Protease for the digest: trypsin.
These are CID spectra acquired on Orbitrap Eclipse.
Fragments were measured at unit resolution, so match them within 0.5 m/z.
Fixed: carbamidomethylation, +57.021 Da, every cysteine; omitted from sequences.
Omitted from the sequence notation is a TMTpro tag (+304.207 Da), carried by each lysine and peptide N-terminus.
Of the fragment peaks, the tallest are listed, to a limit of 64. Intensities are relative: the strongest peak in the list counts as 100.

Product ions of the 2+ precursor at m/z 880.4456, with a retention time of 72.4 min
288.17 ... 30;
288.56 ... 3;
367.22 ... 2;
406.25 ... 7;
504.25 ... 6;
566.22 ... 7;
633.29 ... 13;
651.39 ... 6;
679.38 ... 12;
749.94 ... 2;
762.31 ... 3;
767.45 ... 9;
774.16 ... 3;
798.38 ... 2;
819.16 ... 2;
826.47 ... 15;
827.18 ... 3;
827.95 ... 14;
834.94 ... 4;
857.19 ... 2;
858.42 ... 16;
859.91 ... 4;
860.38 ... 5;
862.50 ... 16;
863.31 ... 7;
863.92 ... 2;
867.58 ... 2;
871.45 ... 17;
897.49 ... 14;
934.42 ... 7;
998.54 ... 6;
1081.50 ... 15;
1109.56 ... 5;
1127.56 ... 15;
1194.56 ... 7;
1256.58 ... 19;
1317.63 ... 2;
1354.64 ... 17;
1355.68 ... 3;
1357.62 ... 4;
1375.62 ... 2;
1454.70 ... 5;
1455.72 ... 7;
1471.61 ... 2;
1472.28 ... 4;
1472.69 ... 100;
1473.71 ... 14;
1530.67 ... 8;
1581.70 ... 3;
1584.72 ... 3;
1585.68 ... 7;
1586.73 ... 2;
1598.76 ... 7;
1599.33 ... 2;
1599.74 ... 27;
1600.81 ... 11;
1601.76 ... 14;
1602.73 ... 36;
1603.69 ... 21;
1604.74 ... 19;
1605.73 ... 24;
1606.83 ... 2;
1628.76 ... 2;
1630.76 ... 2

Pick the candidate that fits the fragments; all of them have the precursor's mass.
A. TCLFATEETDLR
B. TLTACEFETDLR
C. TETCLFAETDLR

The peptide is TCLFATEETDLR (A). For the b and y ions, the match counts are 20 for A, 10 for B and 10 for C.

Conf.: 99%
Peak annotations: 1472.69: b10; 288.17: y2; 1256.58: b8; 871.45: prec-H2O^2+; 1354.64: y11; 1127.56: b7; 826.47: b4; 1081.50: y9; 1473.71: b10 isotope; 897.49: b5; 633.29: y5; 679.38: b3; 566.22: b2; 1194.56: y10; 1585.68: b11; 406.25: b1; 934.42: y8; 504.25: y4; 651.39: a3; 998.54: b6; 1454.70: b10-H2O; 1109.56: b7-H2O; 1357.62: b9; 762.31: y6; 1355.68: y11 isotope; 798.38: a4; 1586.73: b11 isotope